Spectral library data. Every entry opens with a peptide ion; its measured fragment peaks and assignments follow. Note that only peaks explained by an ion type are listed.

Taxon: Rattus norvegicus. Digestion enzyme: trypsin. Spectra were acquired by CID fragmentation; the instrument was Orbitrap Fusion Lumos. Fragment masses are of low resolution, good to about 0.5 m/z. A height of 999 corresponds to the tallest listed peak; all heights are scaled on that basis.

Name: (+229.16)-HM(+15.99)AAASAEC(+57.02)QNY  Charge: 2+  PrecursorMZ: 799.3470
584.22 (79) (y4); 585.29 (47) (b3); 587.84 (90) (b9++); 651.76 (248) (b10++); 656.35 (90) (b4)
709.04 (999) (b11++); 713.27 (35) (y5); 727.34 (177) (b5); 767.36 (429) (y6-NH3); 784.31 (34) (y6)
790.60 (337) (p-H2O++); 814.32 (75) (b6); 871.38 (70) (y7); 885.42 (127) (b7); 942.29 (46) (y8)
1014.48 (291) (b8); 1067.47 (846) (y10-NH3); 1174.57 (116) (b9); 1302.67 (52) (b10)
Confidence: confident

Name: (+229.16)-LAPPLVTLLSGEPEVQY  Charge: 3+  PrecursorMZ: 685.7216
292.12 (23) (y2-H2O); 293.17 (28) (y2-NH3); 310.15 (63) (y2); 414.23 (35) (b2); 461.45 (98) (b7++)
508.98 (442) (b8-H2O++); 518.02 (327) (b8++); 574.36 (630) (b9++); 609.04 (59) (b10-H2O++); 618.09 (999) (b10++)
635.29 (276) (y5); 636.24 (86) (y5 13C); 637.54 (231) (b11-H2O++); 702.09 (25) (b12-H2O++); 711.14 (261) (b12++)
721.49 (19) (b5); 764.33 (101) (y6); 765.32 (37) (y6 13C); 815.01 (23) (b14-H2O++); 820.52 (54) (b6)
821.41 (388) (y7); 822.36 (124) (y7 13C); 864.70 (37) (b15-H2O++); 873.46 (190) (b15++); 903.56 (23) (b7-H2O)
908.39 (166) (y8); 909.39 (72) (y8 13C); 921.56 (15) (b7); 937.91 (184) (b16++); 1021.53 (91) (y9)
1022.53 (33) (y9 13C); 1034.70 (16) (b8); 1147.73 (35) (b9); 1148.88 (19) (b9 13C); 1420.90 (109) (b12)
1421.90 (92) (b12 13C)
Confidence: confident

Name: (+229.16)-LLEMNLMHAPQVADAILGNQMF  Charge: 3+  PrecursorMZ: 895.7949
539.32 (25) (y4); 596.25 (98) (y5); 597.23 (28) (y5 13C); 709.38 (291) (y6); 710.33 (81) (y6 13C)
754.59 (95) (b11++); 804.06 (143) (b12++); 822.37 (75) (y7); 830.46 (71) (b5); 839.61 (174) (b13++)
932.69 (198) (b15++); 989.01 (588) (b16++); 1008.49 (50) (y9); 1045.82 (999) (b17++); 1062.48 (24) (y10-NH3)
1074.46 (173) (b7 or b18++); 1079.56 (31) (y10); 1131.42 (163) (b19++); 1178.69 (28) (y11); 1195.12 (111) (b20++)
Confidence: confident

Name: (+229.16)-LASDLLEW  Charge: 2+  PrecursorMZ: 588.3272
188.10 (111) (y1-NH3); 205.16 (160) (y1); 316.15 (113) (y2-H2O); 334.08 (102) (y2); 447.18 (22) (y3)
473.25 (81) (a3); 579.26 (172) (p-H2O++); 616.34 (15) (b4); 729.41 (107) (b5); 842.49 (364) (b6)
843.50 (15) (b6 13C); 971.59 (999) (b7); 972.75 (30) (b7 13C)
Confidence: confident